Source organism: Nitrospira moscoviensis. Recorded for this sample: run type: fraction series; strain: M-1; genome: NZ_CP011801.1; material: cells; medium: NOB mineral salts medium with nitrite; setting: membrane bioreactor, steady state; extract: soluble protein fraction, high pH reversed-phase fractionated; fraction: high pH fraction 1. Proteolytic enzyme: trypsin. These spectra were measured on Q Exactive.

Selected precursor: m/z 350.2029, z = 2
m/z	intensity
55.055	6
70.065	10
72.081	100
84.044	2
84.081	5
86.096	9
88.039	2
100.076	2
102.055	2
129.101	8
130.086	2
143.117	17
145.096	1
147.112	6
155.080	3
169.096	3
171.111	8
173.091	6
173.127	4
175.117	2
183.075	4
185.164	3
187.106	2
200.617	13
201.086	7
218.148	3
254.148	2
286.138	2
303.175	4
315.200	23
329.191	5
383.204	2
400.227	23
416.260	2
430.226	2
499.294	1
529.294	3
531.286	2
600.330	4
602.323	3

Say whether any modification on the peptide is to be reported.
No modifications to list.

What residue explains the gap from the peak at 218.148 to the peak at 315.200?
A residue mass of 97.053, that of proline (P), matches the observed gap of 97.052.

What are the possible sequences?
VAVDPAK
Reliability: 99%

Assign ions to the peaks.
70.07 (imm P), 72.08 (imm V), 84.08 (imm K-NH3), 88.04 (imm D), 129.10 (y1-H2O), 130.09 (y1-NH3), 143.12 (a2), 147.11 (y1), 169.10 (internal PA), 171.11 (b2), 218.15 (y2), 286.14 (internal AVD), 315.20 (y3), 430.23 (y4), 529.29 (y5), 600.33 (y6)

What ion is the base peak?
That's imm V at m/z 72.081, in other words the immonium ion of valine.

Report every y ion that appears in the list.
y1, y2, y3, y4, y5 and y6.

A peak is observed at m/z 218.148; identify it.
Peak m/z 218.148 -> y2: the last 2 residues (AK), charge 1+.